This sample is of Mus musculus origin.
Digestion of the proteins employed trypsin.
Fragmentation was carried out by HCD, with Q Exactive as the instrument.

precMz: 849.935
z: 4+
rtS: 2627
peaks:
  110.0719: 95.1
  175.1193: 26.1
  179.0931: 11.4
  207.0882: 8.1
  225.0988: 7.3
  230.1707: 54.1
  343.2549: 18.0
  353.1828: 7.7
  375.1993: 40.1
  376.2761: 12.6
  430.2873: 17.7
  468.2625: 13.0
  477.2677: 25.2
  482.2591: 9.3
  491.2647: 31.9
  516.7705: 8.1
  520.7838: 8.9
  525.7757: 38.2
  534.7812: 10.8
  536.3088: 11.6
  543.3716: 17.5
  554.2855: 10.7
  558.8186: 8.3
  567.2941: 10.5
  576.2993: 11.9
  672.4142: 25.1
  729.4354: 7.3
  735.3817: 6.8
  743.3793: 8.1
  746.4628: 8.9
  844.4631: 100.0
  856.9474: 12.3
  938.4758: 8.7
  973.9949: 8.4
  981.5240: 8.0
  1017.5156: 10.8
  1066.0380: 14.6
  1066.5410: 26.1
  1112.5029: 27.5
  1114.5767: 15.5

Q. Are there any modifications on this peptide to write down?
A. Yes, this peptide has a TMT 6/10/11-plex tag on the N-terminus and a TMT 6/10/11-plex tag on K18.

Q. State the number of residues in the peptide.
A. The peptide is 27 residues long.

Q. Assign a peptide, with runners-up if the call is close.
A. {"[TMT6plex]-LSLEGDHSTPPSAYGSVK[TMT6plex]PYTNFDAER": 0.99}

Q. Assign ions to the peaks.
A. 110.07 is H immonium; 175.12 is y1; 207.09 is internal HS-H2O; 225.10 is internal HS; 230.17 is whole tag; 343.25 is b1; 353.18 is internal PPSA; 375.20 is y3; 430.29 is b2; 482.26 is b7-H2O++; 491.26 is b7++; 525.78 is b8-H2O++; 534.78 is b8++; 543.37 is b3; 576.30 is b9-H2O++; 672.41 is b4; 729.44 is b5; 735.38 is y10++; 743.38 is y18+++; 844.46 is b6; 856.95 is y13++; 938.48 is y14++; 973.99 is y15++; 981.52 is b7; 1017.52 is y16++; 1066.04 is y17++; 1066.54 is y17++ isotope; 1112.50 is y9